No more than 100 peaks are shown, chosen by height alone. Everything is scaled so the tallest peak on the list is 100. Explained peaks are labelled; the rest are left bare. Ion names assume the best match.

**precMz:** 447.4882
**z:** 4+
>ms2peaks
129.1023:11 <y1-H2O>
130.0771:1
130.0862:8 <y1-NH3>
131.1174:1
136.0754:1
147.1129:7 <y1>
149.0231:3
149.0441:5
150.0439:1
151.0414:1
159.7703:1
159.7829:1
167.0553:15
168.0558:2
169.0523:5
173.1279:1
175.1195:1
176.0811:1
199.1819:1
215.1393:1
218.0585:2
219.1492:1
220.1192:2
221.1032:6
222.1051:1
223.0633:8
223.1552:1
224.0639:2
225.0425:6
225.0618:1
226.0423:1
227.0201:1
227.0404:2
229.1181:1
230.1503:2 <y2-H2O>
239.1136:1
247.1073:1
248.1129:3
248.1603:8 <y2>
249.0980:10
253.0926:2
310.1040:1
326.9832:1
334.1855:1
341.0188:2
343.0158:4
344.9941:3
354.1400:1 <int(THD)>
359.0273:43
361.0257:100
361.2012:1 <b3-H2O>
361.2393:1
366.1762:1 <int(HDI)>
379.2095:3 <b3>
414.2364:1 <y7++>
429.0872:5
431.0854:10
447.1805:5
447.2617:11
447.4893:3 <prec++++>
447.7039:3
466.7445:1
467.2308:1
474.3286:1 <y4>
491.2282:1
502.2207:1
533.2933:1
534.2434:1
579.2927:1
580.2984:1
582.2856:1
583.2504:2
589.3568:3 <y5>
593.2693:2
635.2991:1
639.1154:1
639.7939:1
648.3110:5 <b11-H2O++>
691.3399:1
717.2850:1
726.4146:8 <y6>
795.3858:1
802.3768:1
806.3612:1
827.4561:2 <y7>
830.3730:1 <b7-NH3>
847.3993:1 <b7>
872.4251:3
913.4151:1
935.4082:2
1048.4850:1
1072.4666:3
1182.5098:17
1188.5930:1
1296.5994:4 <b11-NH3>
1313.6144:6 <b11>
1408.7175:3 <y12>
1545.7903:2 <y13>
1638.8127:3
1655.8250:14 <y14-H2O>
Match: LQHLEN[Ammonia-loss]ELTHDIITK (likely)
Precursor neutral mass: 1785.924 Da

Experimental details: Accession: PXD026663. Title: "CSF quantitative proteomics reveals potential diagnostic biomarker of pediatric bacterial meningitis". The sample originates from Homo sapiens. Sample details: material: cerebrospinal fluid. Proteolytic enzyme: trypsin. Spectrometer: Q Exactive. Fragments with a clear isotope pattern were recalculated as singly charged ions.